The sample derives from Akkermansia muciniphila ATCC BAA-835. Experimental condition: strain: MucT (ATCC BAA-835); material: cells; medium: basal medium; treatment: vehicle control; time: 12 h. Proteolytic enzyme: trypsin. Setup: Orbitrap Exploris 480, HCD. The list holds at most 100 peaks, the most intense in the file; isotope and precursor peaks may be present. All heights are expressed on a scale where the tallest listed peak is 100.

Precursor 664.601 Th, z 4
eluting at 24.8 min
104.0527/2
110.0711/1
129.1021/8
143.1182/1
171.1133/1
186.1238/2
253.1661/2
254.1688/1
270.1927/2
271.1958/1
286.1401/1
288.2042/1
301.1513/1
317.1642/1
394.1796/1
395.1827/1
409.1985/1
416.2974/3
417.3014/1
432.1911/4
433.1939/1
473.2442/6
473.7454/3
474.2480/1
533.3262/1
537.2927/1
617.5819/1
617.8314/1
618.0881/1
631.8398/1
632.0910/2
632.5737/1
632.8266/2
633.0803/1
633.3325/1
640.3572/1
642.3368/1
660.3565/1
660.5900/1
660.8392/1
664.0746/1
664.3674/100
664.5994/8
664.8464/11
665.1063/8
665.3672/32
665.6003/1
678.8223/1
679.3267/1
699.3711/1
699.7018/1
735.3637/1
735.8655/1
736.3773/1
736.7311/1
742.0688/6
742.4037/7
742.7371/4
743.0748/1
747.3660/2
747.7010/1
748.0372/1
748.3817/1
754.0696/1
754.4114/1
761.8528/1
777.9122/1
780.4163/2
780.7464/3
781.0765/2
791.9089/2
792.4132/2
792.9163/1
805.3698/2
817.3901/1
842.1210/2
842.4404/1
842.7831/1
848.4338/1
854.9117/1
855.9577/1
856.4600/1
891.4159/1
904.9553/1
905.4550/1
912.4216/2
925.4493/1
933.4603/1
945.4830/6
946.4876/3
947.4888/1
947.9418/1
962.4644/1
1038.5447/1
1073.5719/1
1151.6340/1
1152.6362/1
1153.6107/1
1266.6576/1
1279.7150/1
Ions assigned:
y(3): 416.2974
y(5): 660.3565
y(7): 848.4338
y(8): 945.4830
y(8)++: 473.2442
y(9): 1073.5719
y(9)++: 537.2927
y(19)+++: 742.0688
y(20)+++: 780.4163
y(21)++++: 617.5819
y(22)+++: 842.1210
y(22)++++: 631.8398
b(3): 317.1642
b(4): 432.1911
b(6): 642.3368
b(12)++: 678.8223
b(13)++: 735.3637
b(14)++: 791.9089
b(15)++: 855.9577
b(20)+++: 747.3660
y(1)-H2O: 129.1021
y(12)-NH3++: 699.3711
parent++++: 664.5994
internal GK: 186.1238
internal LR: 270.1927
internal GKD: 301.1513
imm M: 104.0527
y(3) isotope: 417.3014
b(4) isotope: 433.1939
y(8)++ isotope: 473.7454
y(8)++ 2nd isotope: 474.2480
y(21)++++ isotope: 617.8314
y(21)++++ 2nd isotope: 618.0881
y(22)++++ isotope: 632.0910
parent++++ isotope: 664.8464
b(12)++ isotope: 679.3267
b(13)++ isotope: 735.8655
y(19)+++ isotope: 742.4037
y(19)+++ 2nd isotope: 742.7371
y(19)+++ 3rd isotope: 743.0748
b(20)+++ isotope: 747.7010
b(20)+++ 2nd isotope: 748.0372
y(20)+++ isotope: 780.7464
y(20)+++ 2nd isotope: 781.0765
b(14)++ isotope: 792.4132
b(14)++ 2nd isotope: 792.9163
b(15)++ isotope: 856.4600
y(8) isotope: 946.4876
y(8) 2nd isotope: 947.4888
Peptide call: MGKDPITC[+71.0371]RPADLIKPGMEDLRK 65% or something unlisted 35%
Observed mass: 2654.375 Da